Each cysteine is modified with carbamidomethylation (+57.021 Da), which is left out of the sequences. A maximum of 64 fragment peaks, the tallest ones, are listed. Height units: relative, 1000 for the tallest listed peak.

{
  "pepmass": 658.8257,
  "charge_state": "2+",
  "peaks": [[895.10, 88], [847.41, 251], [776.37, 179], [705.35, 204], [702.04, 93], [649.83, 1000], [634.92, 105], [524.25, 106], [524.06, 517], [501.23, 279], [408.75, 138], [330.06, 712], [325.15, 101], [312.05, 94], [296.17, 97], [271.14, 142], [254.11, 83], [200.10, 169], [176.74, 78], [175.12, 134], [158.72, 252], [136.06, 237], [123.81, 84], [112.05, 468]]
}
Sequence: QAAAQAAAGDSLDK, strong
Error: +0.0 ppm
Share of listed intensity explained: 40%
Bonds covered: 5 of 13
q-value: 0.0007
Observed mass: 1315.637 Da
Residues the ladder does not order: Q1-A2, A4-Q5, A8-K14
Peak identities: 649.83 (precursor-H2O(2+)) | 847.41 (y9) | 705.35 (y7) | 776.37 (y8) | 200.10 (b2) | 271.14 (b3) | 524.25 (b6-NH3) | 325.15 (b4-NH3) | 254.11 (b3-NH3)

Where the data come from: organism=Escherichia coli. Sample conditions: strain: chi1488 (minicell-producing); material: minicells (cell poles); extract: anti-GFP pull-down of MS2-GFP-bound RNA, on-bead tryptic digest. Proteins were proteolysed with trypsin. Instrument | Q Exactive Plus. Fragment m/z values are singly charged equivalents where a charge could be assigned, and as recorded otherwise.